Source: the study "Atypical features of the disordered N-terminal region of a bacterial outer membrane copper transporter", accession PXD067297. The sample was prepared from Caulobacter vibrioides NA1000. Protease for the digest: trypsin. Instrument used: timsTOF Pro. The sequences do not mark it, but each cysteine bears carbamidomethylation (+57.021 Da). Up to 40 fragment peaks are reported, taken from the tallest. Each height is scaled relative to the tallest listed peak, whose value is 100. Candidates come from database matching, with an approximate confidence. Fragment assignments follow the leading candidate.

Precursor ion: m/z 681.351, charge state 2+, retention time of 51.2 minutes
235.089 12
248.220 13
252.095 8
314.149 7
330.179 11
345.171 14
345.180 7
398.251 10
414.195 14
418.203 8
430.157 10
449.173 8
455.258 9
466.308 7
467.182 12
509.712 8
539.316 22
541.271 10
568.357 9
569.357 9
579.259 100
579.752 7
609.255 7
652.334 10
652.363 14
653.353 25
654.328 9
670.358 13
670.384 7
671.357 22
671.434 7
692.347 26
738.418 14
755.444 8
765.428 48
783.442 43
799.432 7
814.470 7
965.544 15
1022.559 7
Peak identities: {"y2": 235.09, "y6": 579.26, "y7": 692.35, "b5": 539.32, "b6": 670.36, "b7": 783.44, "b7-H2O": 765.43, "b9-H2O": 965.54, "b10-H2O": 1022.56, "a7": 755.44}
Best hit: INTPIMILSGSSE (more likely than not, 75%)
Measured neutral mass: 1360.687 Da